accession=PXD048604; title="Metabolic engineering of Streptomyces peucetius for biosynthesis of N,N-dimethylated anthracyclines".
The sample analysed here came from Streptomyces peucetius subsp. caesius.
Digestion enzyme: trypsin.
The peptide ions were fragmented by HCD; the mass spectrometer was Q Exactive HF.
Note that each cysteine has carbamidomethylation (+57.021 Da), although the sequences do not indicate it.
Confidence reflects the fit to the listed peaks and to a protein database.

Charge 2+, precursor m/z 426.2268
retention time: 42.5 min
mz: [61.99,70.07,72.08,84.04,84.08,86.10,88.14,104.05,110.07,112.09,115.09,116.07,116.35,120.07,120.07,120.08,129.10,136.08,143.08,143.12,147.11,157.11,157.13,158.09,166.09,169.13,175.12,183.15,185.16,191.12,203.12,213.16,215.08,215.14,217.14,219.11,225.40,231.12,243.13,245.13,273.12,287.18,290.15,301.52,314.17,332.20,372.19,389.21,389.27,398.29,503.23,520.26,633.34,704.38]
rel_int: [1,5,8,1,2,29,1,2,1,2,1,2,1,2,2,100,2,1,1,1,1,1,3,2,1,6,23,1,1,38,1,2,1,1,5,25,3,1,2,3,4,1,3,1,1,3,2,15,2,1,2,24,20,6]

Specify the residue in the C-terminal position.
R, arginine.

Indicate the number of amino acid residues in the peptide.
The peptide has 7 residues.

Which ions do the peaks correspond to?
| m/z | ion |
|---|---|
| 175.12 | y1 |
| 290.15 | y2 |
| 389.21 | y3 |
| 520.26 | y4 |
| 633.34 | y5 |
| 704.38 | y6 |
| 219.11 | b2 |
| 332.20 | b3 |
| 157.11 | y1-H2O |
| 158.09 | y1-NH3 |
| 273.12 | y2-NH3 |
| 372.19 | y3-NH3 |
| 503.23 | y4-NH3 |
| 191.12 | a2 |
| 203.12 | MV-CO internal |
| 217.14 | LM-CO internal |
| 231.12 | MV internal |
| 245.13 | LM internal |
| 72.08 | V immonium |
| 86.10 | L/I immonium |
| 104.05 | M immonium |
| 112.09 | R-NH3 immonium |
| 120.08 | F immonium |

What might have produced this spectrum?
FALMVDR - 99%

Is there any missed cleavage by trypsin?
No, none.